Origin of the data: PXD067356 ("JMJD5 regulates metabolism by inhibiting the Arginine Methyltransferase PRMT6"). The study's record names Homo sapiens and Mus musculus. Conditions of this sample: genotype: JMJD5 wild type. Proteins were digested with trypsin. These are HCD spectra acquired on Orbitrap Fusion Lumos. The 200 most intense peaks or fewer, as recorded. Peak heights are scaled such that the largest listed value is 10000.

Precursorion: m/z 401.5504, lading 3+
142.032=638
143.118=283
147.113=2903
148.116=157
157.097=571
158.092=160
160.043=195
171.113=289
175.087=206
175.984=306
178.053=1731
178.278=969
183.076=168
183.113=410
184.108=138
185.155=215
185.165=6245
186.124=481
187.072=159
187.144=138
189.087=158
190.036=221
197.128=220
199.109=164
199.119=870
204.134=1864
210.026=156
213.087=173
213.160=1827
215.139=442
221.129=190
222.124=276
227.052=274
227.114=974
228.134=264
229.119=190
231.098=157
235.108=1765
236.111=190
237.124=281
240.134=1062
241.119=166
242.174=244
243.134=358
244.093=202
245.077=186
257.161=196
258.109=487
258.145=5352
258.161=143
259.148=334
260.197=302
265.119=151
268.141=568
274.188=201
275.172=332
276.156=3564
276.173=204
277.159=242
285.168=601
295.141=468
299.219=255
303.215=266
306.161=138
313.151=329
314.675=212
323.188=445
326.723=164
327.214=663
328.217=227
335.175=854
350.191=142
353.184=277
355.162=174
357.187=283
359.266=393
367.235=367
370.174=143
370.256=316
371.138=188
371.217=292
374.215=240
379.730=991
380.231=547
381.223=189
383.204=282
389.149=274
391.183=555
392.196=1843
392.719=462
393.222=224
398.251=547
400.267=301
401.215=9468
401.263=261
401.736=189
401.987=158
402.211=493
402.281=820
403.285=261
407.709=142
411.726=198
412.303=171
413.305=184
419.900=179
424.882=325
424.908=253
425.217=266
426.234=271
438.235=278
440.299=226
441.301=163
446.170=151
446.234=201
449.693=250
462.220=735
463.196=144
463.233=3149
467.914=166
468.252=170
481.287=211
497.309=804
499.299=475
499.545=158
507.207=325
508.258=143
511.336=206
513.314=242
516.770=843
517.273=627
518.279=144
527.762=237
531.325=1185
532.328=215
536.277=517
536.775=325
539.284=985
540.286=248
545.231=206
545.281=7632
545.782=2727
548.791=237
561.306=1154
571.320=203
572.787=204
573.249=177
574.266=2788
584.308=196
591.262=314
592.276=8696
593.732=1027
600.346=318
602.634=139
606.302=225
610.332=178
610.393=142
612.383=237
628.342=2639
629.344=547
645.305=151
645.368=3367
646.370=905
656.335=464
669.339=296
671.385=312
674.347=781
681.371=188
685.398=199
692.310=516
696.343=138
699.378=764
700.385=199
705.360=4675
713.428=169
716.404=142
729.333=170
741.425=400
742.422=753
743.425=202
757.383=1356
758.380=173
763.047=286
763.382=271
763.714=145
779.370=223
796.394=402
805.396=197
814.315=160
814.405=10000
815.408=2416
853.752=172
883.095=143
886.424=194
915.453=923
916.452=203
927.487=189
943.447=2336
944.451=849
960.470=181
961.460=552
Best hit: LGARITEADEK
Match confidence: confident, 99%
Theoretical neutral mass: 1201.6303 Da | Precursor error: -0.7 ppm | Share of listed intensity explained: 21% | Cleavages seen: 9 of 10 | Source protein: Large ribosomal subunit protein mL46 (MRPL46, Q9H2W6) | Residues the ladder does not order: A3-R4
Explained peaks: y10 2+ 545.281, y2-H2O 258.145, y2 276.156, y1 147.113, y10 2+ 13C 545.782, y9 2+ 516.770, y4 462.220, y9 2+ 13C 517.273, internal GAR 285.168, y3 391.183, b4 398.251, y10-H2O 2+ 536.277, y6 692.310, b7 741.425, y2-H2O 13C 259.148, y10-H2O 2+ 13C 536.775, a4 370.256, y5 591.262, b7 2+ 371.217, b2 171.113, a2 143.118, y2 13C 277.159, b6 612.383, b5 511.336, y7 805.396, b9 927.487, b4-NH3 381.223, y5-H2O 573.249, a7 713.428, y1 13C 148.116, y9-NH3 2+ 508.258